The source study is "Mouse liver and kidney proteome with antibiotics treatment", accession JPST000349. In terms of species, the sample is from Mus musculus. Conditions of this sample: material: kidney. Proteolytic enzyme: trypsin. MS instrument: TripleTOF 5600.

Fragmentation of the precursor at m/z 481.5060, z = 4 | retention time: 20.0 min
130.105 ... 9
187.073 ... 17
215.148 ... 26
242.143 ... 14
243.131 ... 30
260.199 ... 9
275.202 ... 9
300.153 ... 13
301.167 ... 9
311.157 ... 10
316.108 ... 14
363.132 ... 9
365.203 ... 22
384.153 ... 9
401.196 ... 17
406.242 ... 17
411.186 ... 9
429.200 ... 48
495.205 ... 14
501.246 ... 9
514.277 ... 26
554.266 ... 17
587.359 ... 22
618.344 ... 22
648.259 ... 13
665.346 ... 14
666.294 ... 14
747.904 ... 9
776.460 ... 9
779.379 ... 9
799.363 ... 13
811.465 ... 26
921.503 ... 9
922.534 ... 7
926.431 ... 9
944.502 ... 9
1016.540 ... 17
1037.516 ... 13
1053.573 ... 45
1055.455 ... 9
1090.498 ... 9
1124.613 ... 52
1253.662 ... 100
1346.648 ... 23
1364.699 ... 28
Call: LEGELQEANQSHQALKK
Confidence in the match: highly likely
Explained intensity: 45%; Observed mass: 1921.995 Da; Stretches of unproven order: L1-E2, L5-Q6, N9-Q10, S11-K17
Peaks accounted for: {"243.13": "b2", "300.15": "b3", "406.24": "y7++", "411.19": "b4-H2O", "429.20": "b4", "747.90": "y13++", "811.47": "y7", "1053.57": "y9", "1124.61": "y10", "1253.66": "y11", "1364.70": "y12-NH3"}